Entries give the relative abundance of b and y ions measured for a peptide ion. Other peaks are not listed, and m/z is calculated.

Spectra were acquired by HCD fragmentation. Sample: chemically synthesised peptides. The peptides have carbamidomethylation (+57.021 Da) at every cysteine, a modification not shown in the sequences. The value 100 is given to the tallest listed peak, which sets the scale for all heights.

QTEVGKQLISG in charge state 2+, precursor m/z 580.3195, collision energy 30
- 163.071 : 100 [y2]
- 230.114 : 31 [b2]
- 276.155 : 17 [y3]
- 359.156 : 15 [b3]
- 386.203 : 6 [b7^2+]
- 401.245 : 4 [y8^2+]
- 442.745 : 18 [b8^2+]
- 458.225 : 7 [b4]
- 499.287 : 4 [b9^2+]
- 515.246 : 8 [b5]
- 542.803 : 4 [b10^2+]
- 643.341 : 12 [b6]
- 645.393 : 7 [y6]
- 702.414 : 42 [y7]
- 771.400 : 8 [b7]
- 801.483 : 19 [y8]
- 884.484 : 32 [b8]
- 930.525 : 22 [y9]
- 997.568 : 8 [b9]
- 1031.573 : 7 [y10]

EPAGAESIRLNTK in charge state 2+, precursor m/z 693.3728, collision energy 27
- 147.113 : 15 [y1]
- 227.103 : 7 [b2]
- 248.160 : 21 [y2]
- 298.140 : 3 [b3]
- 355.161 : 2 [b4]
- 362.203 : 11 [y3]
- 426.198 : 9 [b5]
- 475.287 : 7 [y4]
- 480.777 : 3 [y8^2+]
- 516.296 : 5 [y9^2+]
- 544.807 : 20 [y10^2+]
- 555.241 : 6 [b6]
- 580.325 : 39 [y11^2+]
- 620.320 : 7 [b12^2+]
- 628.852 : 100 [y12^2+]
- 631.389 : 20 [y5]
- 744.473 : 11 [y6]
- 831.505 : 41 [y7]
- 960.547 : 40 [y8]
- 1024.542 : 2 [b10]
- 1031.584 : 14 [y9]
- 1088.606 : 28 [y10]
- 1138.585 : 9 [b11]
- 1159.643 : 17 [y11]
- 1239.633 : 7 [b12]

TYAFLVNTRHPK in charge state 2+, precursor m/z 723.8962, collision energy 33
- 147.113 : 15 [y1]
- 244.166 : 91 [y2]
- 265.118 : 100 [b2]
- 336.155 : 99 [b3]
- 381.224 : 13 [y3]
- 426.246 : 6 [y7^2+]
- 482.788 : 13 [y8^2+]
- 483.224 : 23 [b4]
- 537.326 : 8 [y4]
- 556.322 : 30 [y9^2+]
- 591.841 : 45 [y10^2+]
- 596.308 : 11 [b5]
- 602.317 : 6 [b10^2+]
- 638.373 : 18 [y5]
- 673.372 : 16 [y11^2+]
- 752.416 : 70 [y6]
- 851.485 : 94 [y7]
- 964.569 : 74 [y8]
- 1066.568 : 33 [b9]
- 1111.637 : 51 [y9]
- 1182.674 : 62 [y10]
- 1203.627 : 57 [b10]

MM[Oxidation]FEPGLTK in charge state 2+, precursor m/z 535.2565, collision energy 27
- 147.113 : 6 [y1]
- 248.160 : 10 [y2]
- 279.083 : 38 [b2]
- 361.245 : 1 [y3]
- 418.266 : 2 [y4]
- 426.152 : 11 [b3]
- 469.736 : 19 [y8^2+]
- 515.319 : 61 [y5]
- 555.194 : 9 [b4]
- 644.361 : 18 [y6]
- 709.268 : 1 [b6]
- 791.430 : 100 [y7]
- 822.352 : 4 [b7]
- 923.400 : 2 [b8]
- 938.465 : 15 [y8]

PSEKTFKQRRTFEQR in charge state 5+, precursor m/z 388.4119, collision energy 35
- 175.119 : 21 [y1]
- 185.092 : 8 [b2]
- 303.178 : 41 [y2]
- 314.135 : 5 [b3]
- 331.518 : 1 [y7^3+]
- 374.204 : 4 [y8^3+]
- 416.902 : 30 [y9^3+]
- 418.722 : 4 [y6^2+]
- 420.239 : 2 [b10^3+]
- 432.220 : 8 [y3]
- 442.230 : 4 [b4]
- 465.925 : 75 [y10^3+]
- 496.773 : 2 [y7^2+]
- 499.608 : 100 [y11^3+]
- 502.944 : 6 [b12^3+]
- 542.306 : 84 [y12^3+]
- 545.958 : 2 [b13^3+]
- 560.802 : 2 [y8^2+]
- 585.320 : 20 [y13^3+]
- 588.644 : 2 [b14^3+]
- 624.850 : 2 [y9^2+]
- 680.336 : 7 [y5]
- 698.384 : 3 [y10^2+]
- 748.908 : 2 [y11^2+]

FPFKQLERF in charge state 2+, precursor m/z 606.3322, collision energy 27
- 166.086 : 7 [y1]
- 245.128 : 15 [b2]
- 322.187 : 4 [y2]
- 392.197 : 6 [b3]
- 410.737 : 5 [y6^2+]
- 451.230 : 3 [y3]
- 484.272 : 15 [y7^2+]
- 520.292 : 7 [b4]
- 523.793 : 11 [b8^2+]
- 532.798 : 100 [y8^2+]
- 564.314 : 11 [y4]
- 648.350 : 2 [b5]
- 692.373 : 28 [y5]
- 820.468 : 22 [y6]
- 890.477 : 2 [b7]
- 967.536 : 32 [y7]
- 1064.589 : 6 [y8]

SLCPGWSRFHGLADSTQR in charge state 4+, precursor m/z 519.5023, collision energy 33
- 175.119 : 18 [y1]
- 201.123 : 32 [b2]
- 246.132 : 3 [y4^2+]
- 303.178 : 6 [y2]
- 361.154 : 6 [b3]
- 404.225 : 7 [y3]
- 491.257 : 59 [y4]
- 492.746 : 9 [y9^2+]
- 515.228 : 6 [b5]
- 539.934 : 11 [y14^3+]
- 566.281 : 9 [y10^2+]
- 572.285 : 95 [y15^3+]
- 606.284 : 34 [y5]
- 625.629 : 37 [y16^3+]
- 644.331 : 2 [y11^2+]
- 677.321 : 58 [y6]
- 687.847 : 30 [y12^2+]
- 780.887 : 34 [y13^2+]
- 790.405 : 16 [y7]
- 809.398 : 100 [y14^2+]
- 847.427 : 43 [y8]
- 857.924 : 37 [y15^2+]
- 984.486 : 3 [y9]
- 1131.554 : 3 [y10]

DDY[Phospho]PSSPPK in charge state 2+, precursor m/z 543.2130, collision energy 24
- 147.113 : 3 [y1]
- 231.061 : 19 [b2]
- 244.166 : 8 [y2]
- 306.671 : 2 [y6^2+]
- 341.218 : 49 [y3]
- 428.186 : 7 [y7^2+]
- 428.250 : 7 [y4]
- 474.091 : 55 [b3]
- 485.700 : 8 [y8^2+]
- 515.282 : 6 [y5]
- 571.144 : 2 [b4]
- 612.335 : 100 [y6]
- 658.176 : 2 [b5]
- 745.208 : 4 [b6]
- 855.365 : 26 [y7]

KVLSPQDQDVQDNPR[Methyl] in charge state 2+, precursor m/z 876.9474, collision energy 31
- 228.171 : 5 [b2]
- 286.187 : 16 [y2]
- 341.255 : 24 [b3]
- 400.230 : 50 [y3]
- 428.287 : 27 [b4]
- 515.257 : 7 [y4]
- 643.316 : 20 [y5]
- 653.398 : 5 [b6]
- 663.308 : 94 [y11^2+]
- 706.824 : 21 [y12^2+]
- 742.384 : 25 [y6]
- 768.425 : 16 [b7]
- 857.411 : 18 [y7]
- 985.470 : 29 [y8]
- 1100.497 : 25 [y9]
- 1228.555 : 9 [y10]
- 1325.608 : 100 [y11]
- 1353.664 : 7 [b12]
- 1412.640 : 47 [y12]
- 1467.707 : 6 [b13]
- 1525.724 : 8 [y13]

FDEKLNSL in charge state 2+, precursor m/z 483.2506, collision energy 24
- 132.102 : 42 [y1]
- 219.134 : 52 [y2]
- 263.103 : 85 [b2]
- 333.177 : 7 [y3]
- 374.187 : 4 [b6^2+]
- 392.145 : 11 [b3]
- 417.703 : 26 [b7^2+]
- 446.261 : 5 [y4]
- 520.240 : 6 [b4]
- 574.356 : 23 [y5]
- 633.324 : 13 [b5]
- 703.398 : 100 [y6]
- 747.367 : 35 [b6]
- 818.425 : 92 [y7]
- 834.399 : 43 [b7]

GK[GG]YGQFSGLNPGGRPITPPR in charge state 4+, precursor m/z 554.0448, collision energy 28
- 300.167 : 4 [b2]
- 349.873 : 17 [y10^3+]
- 369.224 : 1 [y3]
- 387.888 : 2 [y11^3+]
- 441.709 : 2 [b7^2+]
- 463.230 : 3 [b3]
- 470.220 : 1 [b8^2+]
- 475.780 : 8 [y9^2+]
- 520.251 : 1 [b4]
- 524.307 : 100 [y10^2+]
- 526.762 : 1 [b9^2+]
- 581.328 : 42 [y11^2+]
- 637.870 : 4 [y12^2+]
- 648.310 : 8 [b5]
- 666.381 : 27 [y13^2+]
- 680.409 : 2 [y6]
- 709.897 : 21 [y14^2+]
- 783.431 : 8 [y15^2+]
- 795.378 : 4 [b6]
- 882.410 : 2 [b7]
- 939.432 : 9 [b8]
- 1052.516 : 4 [b9]
- 1166.559 : 2 [b10]

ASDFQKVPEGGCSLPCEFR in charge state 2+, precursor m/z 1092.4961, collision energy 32
- 175.119 : 2 [y1]
- 274.103 : 9 [b3]
- 322.187 : 6 [y2]
- 421.172 : 9 [b4]
- 549.230 : 21 [b5]
- 677.325 : 9 [b6]
- 704.803 : 3 [y12^2+]
- 708.313 : 17 [y5]
- 776.394 : 77 [b7]
- 818.385 : 7 [y14^2+]
- 821.397 : 3 [y6]
- 908.429 : 2 [y7]
- 955.948 : 2 [y16^2+]
- 1182.503 : 10 [y10]
- 1408.598 : 100 [y12]
- 1507.667 : 15 [y13]

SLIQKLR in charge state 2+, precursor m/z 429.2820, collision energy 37
- 175.119 : 39 [y1]
- 201.123 : 38 [b2]
- 272.682 : 2 [y4^2+]
- 288.203 : 15 [y2]
- 314.207 : 2 [b3]
- 329.224 : 7 [y5^2+]
- 385.766 : 2 [y6^2+]
- 416.298 : 40 [y3]
- 544.357 : 100 [y4]
- 657.441 : 93 [y5]
- 770.525 : 3 [y6]